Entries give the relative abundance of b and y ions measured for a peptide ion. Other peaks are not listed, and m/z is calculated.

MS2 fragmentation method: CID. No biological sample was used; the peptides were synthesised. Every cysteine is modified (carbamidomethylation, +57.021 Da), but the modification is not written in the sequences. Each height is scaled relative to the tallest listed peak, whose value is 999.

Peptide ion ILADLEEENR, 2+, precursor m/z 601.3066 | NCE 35
227.175/220(b_2) 289.162/60(y_2) 298.213/60(b_3) 395.190/20(y_6++) 413.239/150(b_4)
418.204/100(y_3) 488.223/70(y_8++) 526.324/140(b_5) 544.765/80(y_9++) 547.247/240(y_4)
655.366/100(b_6) 676.290/430(y_5) 784.409/50(b_7) 789.374/200(y_6) 904.401/280(y_7)
913.451/50(b_8) 975.438/999(y_8) 1027.494/20(b_9) 1088.522/50(y_9)

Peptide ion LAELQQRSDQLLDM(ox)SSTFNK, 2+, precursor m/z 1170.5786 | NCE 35
509.272/55(y_4) 596.304/55(y_5) 683.372/111(b_6) 830.371/444(y_7) 839.473/111(b_7)
926.505/55(b_8) 945.398/222(y_8) 1013.997/222(y_17++) 1041.532/999(b_9) 1058.482/111(y_9)
1078.518/55(y_18++) 1282.675/500(b_11) 1299.625/166(y_11) 1395.759/555(b_12) 1510.786/943(b_13)
1657.821/111(b_14)

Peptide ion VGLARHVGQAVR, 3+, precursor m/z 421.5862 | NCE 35
157.097/30(b_2) 173.116/10(y_3++) 175.119/20(y_1) 274.187/10(y_2) 315.190/50(y_6++)
317.693/90(b_6++) 345.224/50(y_3) 367.227/150(b_7++) 383.720/20(y_7++) 395.738/60(b_8++)
459.767/30(b_9++) 461.770/60(y_8++) 473.283/50(y_4) 495.286/50(b_10++) 497.319/180(b_5)
530.305/260(y_5) 544.820/10(b_11++) 553.831/200(y_10++) 582.341/999(y_11++) 629.373/30(y_6)
634.378/120(b_6)

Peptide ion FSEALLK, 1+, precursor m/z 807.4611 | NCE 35
235.108/100(b_2) 260.197/90(y_2) 364.150/130(b_3) 373.281/220(y_3) 435.187/599(b_4)
444.318/390(y_4) 548.271/999(b_5) 573.361/150(y_5) 660.393/40(y_6) 661.356/400(b_6)

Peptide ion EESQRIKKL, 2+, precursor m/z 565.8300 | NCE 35
260.197/300(y_2) 388.292/100(y_3) 436.787/200(y_7++) 474.183/25(b_4) 500.283/999(b_8++)
501.376/150(y_4) 657.477/25(y_5) 743.368/150(b_6) 871.463/699(b_7) 872.568/275(y_7)

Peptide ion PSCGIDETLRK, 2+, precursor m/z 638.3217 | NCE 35
185.092/31(b_2) 303.214/108(y_2) 345.123/108(b_3) 402.144/123(b_4) 416.298/77(y_3)
437.753/31(y_7++) 466.264/46(y_8++) 515.228/261(b_5) 517.346/353(y_4) 546.279/999(y_9++)
565.269/522(b_10++) 589.795/845(y_10++) 630.255/876(b_6) 646.388/784(y_5) 759.298/77(b_7)
761.415/968(y_6) 860.345/31(b_8) 874.499/184(y_7) 931.521/630(y_8) 973.430/31(b_9)
1091.551/292(y_9) 1129.531/108(b_10) 1178.583/154(y_10)

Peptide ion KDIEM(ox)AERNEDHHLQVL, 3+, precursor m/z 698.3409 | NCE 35
231.170/29(y_2) 244.129/59(b_2) 357.213/29(b_3) 359.229/59(y_3) 472.313/59(y_4)
486.256/88(b_4) 495.240/29(b_8++) 552.261/88(b_9++) 609.372/206(y_5) 616.782/411(b_10++)
630.826/29(y_10++) 633.291/587(b_5) 674.296/823(b_11++) 742.825/264(b_12++) 746.431/587(y_6)
804.383/176(y_13++) 811.355/411(b_13++) 833.371/29(b_7) 861.458/88(y_7) 867.897/999(b_14++)
868.905/294(y_14++) 925.447/206(y_15++) 931.926/881(b_15++) 981.460/176(b_16++) 982.960/881(y_16++)
990.500/29(y_8) 1104.543/59(y_9)

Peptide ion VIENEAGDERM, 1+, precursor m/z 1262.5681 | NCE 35
435.202/999(y_3) 550.229/20(y_4) 607.250/20(y_5) 656.325/10(b_6) 678.288/320(y_6)
807.330/60(y_7) 828.373/20(b_8) 921.373/789(y_8) 957.416/40(b_9) 1050.416/60(y_9)
1113.517/320(b_10) 1163.500/40(y_10)